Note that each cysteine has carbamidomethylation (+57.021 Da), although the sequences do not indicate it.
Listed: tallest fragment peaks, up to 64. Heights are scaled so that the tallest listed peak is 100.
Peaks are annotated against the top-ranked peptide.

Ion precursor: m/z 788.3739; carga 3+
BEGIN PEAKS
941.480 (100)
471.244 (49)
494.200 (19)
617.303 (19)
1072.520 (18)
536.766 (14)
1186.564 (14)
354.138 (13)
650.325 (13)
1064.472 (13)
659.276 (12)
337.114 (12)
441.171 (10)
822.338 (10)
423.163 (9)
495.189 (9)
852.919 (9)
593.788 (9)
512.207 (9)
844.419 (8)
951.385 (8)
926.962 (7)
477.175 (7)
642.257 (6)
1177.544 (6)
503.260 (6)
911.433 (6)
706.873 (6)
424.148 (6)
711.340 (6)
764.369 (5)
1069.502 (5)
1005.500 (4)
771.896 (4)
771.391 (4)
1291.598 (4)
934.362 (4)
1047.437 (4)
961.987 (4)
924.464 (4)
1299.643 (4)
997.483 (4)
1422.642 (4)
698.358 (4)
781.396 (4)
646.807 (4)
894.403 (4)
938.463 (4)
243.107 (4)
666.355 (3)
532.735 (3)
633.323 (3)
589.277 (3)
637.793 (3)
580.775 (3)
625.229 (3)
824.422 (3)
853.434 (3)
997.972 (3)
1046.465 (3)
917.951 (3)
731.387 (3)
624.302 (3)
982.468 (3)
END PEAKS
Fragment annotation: 1186.564 y10, 1299.643 y11, 354.138 b3, 951.385 b8, 1064.472 b9, 532.735 b9(2+), 1177.544 b10, 589.277 b10(2+), 1046.465 b9-18
Rank 1: DHTYETGFIIELEEITEVQP, probability 0.60; or other, probability 0.40

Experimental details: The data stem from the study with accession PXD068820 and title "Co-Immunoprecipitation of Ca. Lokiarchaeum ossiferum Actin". The sample derives from Candidatus Lokiarchaeum ossiferum. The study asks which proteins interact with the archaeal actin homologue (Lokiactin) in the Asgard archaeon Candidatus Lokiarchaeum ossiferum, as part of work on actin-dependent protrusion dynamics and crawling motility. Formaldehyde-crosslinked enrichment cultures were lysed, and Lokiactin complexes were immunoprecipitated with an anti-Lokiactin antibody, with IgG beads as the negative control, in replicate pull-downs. Sample details: material: formaldehyde-crosslinked cell lysate; treatment: anti-Lokiactin antibody pull-down; extract: immunoprecipitation, on-bead digest. Protein digestion was performed with trypsin. These spectra were measured on timsTOF HT.